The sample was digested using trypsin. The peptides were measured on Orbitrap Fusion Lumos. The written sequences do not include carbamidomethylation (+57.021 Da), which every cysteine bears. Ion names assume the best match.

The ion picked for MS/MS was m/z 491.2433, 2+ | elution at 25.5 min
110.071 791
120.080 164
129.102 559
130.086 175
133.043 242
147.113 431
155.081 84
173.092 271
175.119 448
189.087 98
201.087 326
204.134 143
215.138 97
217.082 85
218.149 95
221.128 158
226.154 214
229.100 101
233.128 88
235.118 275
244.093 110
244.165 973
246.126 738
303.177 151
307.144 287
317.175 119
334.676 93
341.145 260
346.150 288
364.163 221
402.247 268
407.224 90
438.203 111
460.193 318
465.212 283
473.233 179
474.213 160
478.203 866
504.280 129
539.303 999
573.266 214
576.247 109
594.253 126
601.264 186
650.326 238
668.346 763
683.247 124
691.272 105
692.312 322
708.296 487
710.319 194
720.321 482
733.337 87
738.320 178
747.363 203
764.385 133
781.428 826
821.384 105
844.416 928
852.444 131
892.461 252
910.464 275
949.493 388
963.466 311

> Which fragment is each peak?
y1 147.113; y2 244.165; y3 407.224; y4 504.280; y6 747.363; y7 844.416; b2 235.118; b3 364.163; b4 478.203; b6 738.320; y1-18 129.102; y1-17 130.086; y2-18 226.154; b3-18 346.150; b4-18 460.193; a6 710.319; internal PEN 341.145; internal PENPY 601.264; Imm-H 110.071

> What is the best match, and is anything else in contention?
HPENPYPK (secure, 99%)

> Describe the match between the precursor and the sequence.
Theoretical m/z = 491.2431, thus error = +0.5 ppm.

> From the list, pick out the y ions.
y1, y2, y3, y4, y6 and y7.

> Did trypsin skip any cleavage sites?
The peptide contains none.